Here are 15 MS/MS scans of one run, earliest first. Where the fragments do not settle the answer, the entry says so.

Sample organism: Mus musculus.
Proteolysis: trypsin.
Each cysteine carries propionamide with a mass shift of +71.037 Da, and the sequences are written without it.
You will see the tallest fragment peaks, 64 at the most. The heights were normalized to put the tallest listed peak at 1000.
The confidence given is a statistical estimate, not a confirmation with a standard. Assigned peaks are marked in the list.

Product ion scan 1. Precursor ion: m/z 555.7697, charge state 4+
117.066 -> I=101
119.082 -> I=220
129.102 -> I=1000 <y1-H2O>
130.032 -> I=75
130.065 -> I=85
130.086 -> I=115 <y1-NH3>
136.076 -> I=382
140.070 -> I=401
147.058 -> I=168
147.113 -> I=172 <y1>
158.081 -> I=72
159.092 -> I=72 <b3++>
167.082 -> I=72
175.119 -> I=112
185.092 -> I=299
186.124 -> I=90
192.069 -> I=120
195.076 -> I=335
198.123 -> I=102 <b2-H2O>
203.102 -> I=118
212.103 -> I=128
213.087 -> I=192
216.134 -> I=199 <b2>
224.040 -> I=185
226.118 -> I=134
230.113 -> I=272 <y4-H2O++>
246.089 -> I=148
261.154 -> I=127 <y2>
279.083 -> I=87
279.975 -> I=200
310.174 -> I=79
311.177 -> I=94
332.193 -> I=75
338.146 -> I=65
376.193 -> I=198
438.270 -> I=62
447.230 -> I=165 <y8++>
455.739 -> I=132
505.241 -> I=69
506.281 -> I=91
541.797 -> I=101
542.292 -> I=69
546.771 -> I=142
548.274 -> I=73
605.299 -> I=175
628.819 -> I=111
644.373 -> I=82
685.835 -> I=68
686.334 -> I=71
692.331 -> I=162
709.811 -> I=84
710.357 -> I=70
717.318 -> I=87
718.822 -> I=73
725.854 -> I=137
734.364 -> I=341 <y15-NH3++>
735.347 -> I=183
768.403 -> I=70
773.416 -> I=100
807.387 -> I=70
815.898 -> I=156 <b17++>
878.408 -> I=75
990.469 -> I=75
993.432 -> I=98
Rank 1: KSTCSSAAPSAPAPAMTISENK, probability 0.60
Likely interfering peptide: TQEEGKDWSGTAGGSR/3 at m/z 555.92, with 175.119 -> y1; 376.193 -> y4; 548.274 -> y6; 605.299 -> y7; 692.331 -> y8; 878.408 -> y9; 993.432 -> y10

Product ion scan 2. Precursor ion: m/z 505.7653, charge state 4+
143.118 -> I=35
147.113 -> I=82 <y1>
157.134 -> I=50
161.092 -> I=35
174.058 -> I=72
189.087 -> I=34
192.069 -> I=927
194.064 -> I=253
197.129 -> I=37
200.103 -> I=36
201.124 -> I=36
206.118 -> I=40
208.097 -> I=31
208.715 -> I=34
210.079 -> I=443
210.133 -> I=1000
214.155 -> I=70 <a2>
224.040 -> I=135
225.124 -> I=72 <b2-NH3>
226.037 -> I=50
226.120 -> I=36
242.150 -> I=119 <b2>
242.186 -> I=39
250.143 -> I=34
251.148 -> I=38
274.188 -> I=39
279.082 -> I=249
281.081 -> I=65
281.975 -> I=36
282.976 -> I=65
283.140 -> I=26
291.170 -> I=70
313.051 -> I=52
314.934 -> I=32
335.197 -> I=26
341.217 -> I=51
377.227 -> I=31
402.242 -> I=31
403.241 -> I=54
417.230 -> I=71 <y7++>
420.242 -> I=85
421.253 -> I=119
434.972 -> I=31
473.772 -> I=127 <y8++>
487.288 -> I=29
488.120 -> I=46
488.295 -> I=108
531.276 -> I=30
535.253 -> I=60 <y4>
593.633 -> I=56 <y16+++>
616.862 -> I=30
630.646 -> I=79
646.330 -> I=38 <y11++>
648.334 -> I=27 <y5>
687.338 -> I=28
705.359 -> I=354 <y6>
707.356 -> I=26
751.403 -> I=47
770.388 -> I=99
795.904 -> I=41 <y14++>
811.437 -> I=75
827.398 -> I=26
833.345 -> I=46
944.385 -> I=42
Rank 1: LQSTGNKTEDLKGIDCVK, probability 0.99

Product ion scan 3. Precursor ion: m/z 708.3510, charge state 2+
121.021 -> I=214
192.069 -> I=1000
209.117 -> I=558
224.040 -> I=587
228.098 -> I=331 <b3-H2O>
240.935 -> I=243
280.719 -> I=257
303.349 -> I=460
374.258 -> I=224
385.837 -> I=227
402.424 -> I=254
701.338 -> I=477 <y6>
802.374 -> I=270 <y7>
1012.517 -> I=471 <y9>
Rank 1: SASASPLTPCSAPR, probability 0.60

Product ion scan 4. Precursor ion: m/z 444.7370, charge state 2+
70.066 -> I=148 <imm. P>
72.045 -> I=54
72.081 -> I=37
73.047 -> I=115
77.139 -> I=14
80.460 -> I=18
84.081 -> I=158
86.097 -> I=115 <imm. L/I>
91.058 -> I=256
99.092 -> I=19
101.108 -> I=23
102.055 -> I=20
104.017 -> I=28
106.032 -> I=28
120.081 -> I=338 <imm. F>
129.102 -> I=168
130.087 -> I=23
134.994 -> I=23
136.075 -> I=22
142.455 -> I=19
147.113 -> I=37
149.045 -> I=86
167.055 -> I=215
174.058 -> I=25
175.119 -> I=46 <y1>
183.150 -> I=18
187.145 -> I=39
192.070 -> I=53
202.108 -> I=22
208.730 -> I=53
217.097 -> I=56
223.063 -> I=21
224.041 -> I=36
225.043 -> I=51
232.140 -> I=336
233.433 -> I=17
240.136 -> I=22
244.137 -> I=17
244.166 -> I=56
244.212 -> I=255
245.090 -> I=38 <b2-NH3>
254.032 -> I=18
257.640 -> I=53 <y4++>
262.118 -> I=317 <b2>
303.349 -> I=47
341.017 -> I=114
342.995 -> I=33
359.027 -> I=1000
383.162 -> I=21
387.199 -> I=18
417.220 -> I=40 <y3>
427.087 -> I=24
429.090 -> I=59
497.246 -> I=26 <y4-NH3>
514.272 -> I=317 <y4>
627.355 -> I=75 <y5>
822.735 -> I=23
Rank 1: FNLPQNR, probability 0.95

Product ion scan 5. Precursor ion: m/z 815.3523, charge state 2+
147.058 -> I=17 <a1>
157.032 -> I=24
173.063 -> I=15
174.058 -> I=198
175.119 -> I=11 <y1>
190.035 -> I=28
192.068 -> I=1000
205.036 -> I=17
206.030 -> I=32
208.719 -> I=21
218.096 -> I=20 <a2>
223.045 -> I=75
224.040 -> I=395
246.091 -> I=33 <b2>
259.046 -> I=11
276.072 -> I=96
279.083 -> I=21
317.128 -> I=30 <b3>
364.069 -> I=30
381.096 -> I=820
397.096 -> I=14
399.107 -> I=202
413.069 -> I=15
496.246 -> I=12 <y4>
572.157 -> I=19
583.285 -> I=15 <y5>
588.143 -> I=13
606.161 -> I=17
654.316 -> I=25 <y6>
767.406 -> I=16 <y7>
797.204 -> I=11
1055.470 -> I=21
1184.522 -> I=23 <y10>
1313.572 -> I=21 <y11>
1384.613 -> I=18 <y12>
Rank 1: CAAEENCLASSAYR, probability 0.90

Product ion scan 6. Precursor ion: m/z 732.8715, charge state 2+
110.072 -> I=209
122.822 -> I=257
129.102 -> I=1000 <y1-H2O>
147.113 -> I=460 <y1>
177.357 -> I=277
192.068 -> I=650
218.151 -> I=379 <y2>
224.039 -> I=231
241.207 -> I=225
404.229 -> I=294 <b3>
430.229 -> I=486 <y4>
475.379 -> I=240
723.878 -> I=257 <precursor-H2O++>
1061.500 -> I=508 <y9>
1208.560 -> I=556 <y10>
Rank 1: KQFPLYEEPDAK, probability 0.90

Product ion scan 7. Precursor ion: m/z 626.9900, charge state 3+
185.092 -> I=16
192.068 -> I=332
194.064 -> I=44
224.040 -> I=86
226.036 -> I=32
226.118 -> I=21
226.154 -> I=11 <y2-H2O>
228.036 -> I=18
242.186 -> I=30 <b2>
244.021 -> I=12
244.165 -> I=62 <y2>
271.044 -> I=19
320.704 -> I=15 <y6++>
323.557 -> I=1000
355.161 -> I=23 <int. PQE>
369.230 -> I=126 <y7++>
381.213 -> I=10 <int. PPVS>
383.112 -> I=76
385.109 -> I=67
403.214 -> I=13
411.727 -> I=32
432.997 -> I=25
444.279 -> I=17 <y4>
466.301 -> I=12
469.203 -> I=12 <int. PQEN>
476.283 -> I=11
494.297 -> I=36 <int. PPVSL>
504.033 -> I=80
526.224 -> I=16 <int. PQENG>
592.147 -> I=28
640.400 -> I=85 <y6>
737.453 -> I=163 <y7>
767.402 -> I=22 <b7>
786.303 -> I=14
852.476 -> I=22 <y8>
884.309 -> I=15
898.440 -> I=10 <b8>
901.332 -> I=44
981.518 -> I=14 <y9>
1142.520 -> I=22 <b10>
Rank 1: LKPQENGMEDPPVSLPK, probability 0.99

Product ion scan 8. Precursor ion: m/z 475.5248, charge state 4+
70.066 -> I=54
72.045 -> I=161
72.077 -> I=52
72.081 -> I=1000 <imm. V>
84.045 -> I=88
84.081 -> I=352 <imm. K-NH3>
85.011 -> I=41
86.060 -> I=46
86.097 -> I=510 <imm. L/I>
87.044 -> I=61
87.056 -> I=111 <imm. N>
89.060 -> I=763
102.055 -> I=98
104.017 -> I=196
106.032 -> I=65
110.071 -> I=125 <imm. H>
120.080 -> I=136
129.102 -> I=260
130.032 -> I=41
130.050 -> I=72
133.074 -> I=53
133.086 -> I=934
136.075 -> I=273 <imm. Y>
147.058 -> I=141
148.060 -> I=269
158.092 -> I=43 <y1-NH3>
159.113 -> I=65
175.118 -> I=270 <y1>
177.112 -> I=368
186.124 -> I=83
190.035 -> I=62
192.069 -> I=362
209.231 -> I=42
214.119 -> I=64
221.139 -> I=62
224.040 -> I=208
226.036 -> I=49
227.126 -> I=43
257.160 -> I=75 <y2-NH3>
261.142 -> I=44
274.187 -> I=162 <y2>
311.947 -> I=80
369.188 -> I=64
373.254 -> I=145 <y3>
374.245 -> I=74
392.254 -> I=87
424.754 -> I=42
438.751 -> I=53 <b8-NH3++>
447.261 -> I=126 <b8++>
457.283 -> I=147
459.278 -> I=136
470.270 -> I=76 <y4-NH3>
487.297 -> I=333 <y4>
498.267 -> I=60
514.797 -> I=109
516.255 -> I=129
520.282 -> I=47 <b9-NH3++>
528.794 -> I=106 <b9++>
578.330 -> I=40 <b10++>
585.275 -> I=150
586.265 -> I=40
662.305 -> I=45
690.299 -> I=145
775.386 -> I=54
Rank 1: KTKLGIDHYVASVNVVR, probability 0.90

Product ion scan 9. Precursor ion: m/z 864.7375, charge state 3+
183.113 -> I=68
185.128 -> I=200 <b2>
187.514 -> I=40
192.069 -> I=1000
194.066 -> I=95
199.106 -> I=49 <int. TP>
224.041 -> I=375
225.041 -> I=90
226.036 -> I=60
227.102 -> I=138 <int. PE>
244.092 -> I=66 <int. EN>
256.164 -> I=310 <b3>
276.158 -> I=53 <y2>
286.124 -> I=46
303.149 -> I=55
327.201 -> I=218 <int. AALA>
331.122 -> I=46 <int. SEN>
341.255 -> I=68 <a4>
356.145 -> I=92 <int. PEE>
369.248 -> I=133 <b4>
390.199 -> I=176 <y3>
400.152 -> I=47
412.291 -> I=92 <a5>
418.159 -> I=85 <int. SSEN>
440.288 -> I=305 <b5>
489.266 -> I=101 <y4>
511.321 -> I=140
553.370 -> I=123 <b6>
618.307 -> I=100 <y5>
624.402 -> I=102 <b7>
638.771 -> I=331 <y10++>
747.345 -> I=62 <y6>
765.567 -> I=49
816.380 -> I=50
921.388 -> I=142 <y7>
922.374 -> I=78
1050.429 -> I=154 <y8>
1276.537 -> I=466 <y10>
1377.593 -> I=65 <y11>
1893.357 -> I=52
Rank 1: LAALALASSENSSTPEECEEVNEK, probability 0.99

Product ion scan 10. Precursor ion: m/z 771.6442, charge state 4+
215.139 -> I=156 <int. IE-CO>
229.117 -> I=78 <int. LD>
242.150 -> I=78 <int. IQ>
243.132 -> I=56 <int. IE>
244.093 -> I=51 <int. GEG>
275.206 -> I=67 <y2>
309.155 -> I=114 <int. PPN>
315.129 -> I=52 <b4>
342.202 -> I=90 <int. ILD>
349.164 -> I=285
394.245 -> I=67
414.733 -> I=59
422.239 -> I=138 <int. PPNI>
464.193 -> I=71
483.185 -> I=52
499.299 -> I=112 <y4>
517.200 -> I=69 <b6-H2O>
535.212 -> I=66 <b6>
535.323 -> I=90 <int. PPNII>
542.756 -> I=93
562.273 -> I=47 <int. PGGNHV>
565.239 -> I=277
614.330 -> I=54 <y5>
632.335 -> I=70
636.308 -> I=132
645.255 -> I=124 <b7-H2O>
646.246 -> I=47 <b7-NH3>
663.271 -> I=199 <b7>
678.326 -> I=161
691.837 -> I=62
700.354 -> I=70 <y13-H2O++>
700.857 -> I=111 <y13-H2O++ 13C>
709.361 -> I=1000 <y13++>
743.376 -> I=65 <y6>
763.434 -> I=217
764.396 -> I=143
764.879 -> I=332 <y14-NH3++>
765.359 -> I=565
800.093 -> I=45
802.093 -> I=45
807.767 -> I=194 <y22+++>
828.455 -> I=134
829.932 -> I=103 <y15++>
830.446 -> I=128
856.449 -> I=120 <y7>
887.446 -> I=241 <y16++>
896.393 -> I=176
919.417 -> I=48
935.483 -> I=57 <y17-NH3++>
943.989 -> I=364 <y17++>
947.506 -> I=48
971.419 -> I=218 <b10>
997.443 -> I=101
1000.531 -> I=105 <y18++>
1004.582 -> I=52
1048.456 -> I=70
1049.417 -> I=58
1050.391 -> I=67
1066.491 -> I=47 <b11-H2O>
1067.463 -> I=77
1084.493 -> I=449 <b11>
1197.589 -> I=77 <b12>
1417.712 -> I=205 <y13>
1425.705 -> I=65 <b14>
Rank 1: GAGEGYQPPNIILDIQPGGNHVIEDSHKK, probability 0.99
Likely interfering peptide: NGQTNCYQSYSTMSITDCR/3 at m/z 771.98, with 349.164 -> y2; 464.193 -> y3; 565.239 -> y4; 678.326 -> y5; 765.359 -> y6; 896.393 -> y7; 997.443 -> y8

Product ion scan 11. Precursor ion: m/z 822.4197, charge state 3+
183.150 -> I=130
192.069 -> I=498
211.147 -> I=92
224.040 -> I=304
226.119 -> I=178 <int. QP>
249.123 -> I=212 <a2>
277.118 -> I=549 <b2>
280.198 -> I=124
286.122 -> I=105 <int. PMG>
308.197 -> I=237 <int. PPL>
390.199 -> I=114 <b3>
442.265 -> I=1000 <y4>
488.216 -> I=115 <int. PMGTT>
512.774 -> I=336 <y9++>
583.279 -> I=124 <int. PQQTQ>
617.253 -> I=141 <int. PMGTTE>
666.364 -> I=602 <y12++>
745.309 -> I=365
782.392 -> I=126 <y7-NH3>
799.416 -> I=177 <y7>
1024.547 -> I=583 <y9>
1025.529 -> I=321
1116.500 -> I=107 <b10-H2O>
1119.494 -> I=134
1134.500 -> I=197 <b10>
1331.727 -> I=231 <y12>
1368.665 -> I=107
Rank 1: FELPMGTTEQPPLPQQTQPPTK, probability 0.90

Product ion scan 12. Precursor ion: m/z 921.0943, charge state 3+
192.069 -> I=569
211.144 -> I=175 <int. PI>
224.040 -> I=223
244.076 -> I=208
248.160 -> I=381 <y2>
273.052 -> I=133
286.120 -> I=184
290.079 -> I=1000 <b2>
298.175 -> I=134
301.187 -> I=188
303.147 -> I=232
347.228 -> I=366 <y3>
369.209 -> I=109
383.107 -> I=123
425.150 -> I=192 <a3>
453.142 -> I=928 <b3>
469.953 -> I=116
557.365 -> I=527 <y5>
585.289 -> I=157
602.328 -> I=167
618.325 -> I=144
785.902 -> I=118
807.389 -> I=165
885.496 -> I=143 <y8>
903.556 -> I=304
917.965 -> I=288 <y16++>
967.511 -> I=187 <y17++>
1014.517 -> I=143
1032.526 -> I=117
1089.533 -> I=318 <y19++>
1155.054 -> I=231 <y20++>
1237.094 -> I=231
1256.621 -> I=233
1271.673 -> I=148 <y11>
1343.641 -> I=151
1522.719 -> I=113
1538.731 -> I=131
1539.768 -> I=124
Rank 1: CDYMDEVTYGELEKEEAQPIVTK, probability 0.90
Likely interfering peptide: SPIAESPAELEDPFNPK/2 at m/z 920.95, with 298.175 -> b3; 369.209 -> b4; 585.289 -> b6; 602.328 -> y5; 1343.641 -> y12

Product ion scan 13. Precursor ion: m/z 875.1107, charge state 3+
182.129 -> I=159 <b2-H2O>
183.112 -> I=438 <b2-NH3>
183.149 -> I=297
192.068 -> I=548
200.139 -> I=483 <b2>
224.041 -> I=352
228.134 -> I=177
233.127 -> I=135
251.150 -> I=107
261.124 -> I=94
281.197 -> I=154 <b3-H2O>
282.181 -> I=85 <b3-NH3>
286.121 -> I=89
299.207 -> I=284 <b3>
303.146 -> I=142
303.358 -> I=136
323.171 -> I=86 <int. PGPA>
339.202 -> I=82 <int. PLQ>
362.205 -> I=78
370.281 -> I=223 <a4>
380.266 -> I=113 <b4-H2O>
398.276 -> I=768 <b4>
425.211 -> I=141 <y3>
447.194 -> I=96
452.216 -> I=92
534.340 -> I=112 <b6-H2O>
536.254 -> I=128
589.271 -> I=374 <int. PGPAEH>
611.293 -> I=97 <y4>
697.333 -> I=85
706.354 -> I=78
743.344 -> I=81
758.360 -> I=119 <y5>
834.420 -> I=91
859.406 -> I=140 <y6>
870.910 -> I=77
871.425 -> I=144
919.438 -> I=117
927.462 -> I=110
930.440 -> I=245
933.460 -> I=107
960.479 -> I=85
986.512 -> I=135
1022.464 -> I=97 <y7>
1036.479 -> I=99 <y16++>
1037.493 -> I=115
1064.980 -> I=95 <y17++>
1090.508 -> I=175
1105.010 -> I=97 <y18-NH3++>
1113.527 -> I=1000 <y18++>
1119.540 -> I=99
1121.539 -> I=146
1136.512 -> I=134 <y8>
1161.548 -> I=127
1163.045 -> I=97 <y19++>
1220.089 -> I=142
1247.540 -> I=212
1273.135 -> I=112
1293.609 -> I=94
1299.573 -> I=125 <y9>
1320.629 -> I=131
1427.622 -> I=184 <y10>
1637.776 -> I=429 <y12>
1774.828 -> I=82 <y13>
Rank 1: KAVVPGPAEHPLQYNYTFWYSR, probability 0.99

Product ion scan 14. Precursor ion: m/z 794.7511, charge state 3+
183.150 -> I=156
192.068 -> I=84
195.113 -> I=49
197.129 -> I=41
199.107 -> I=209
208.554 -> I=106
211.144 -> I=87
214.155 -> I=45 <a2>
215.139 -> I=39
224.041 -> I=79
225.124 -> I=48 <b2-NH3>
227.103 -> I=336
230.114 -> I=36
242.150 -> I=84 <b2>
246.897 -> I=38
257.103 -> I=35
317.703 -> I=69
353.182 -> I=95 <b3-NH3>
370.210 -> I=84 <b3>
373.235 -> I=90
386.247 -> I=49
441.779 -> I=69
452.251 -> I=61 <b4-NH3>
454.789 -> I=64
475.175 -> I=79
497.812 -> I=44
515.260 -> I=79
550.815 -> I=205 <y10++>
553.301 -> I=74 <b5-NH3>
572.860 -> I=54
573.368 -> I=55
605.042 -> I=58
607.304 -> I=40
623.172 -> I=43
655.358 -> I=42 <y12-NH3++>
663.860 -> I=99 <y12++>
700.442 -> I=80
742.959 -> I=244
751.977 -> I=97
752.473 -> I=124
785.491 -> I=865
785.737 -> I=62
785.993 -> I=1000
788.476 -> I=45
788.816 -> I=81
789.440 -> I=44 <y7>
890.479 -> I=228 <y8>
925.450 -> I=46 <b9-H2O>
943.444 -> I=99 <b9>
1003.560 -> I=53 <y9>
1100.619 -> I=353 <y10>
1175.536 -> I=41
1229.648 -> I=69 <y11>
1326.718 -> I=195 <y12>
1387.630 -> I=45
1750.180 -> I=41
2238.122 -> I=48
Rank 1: QLQVTNSGDIPEPITTEILGEK, probability 0.90

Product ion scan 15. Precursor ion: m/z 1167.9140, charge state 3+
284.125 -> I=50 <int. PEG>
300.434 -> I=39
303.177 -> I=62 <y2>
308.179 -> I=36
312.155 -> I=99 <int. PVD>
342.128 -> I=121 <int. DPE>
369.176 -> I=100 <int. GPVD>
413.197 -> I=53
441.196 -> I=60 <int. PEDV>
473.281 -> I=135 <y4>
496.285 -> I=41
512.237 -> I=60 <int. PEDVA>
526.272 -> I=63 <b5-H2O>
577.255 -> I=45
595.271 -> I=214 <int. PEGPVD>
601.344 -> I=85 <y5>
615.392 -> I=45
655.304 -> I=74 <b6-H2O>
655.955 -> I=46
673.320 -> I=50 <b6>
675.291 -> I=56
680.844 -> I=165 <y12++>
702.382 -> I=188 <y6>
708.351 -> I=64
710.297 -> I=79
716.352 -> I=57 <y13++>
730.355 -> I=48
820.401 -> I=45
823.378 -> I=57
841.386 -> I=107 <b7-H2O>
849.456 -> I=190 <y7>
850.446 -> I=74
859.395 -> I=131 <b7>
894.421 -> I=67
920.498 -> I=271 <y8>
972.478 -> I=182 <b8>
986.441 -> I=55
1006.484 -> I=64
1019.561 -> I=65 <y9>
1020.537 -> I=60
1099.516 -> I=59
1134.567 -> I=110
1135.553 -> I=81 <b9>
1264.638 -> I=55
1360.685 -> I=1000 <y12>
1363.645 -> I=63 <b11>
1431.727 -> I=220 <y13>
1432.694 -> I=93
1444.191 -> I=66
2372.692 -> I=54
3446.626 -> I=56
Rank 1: ELGMIEWIYLDPEGPVDLAPEDVAFTQGLQR, probability 0.90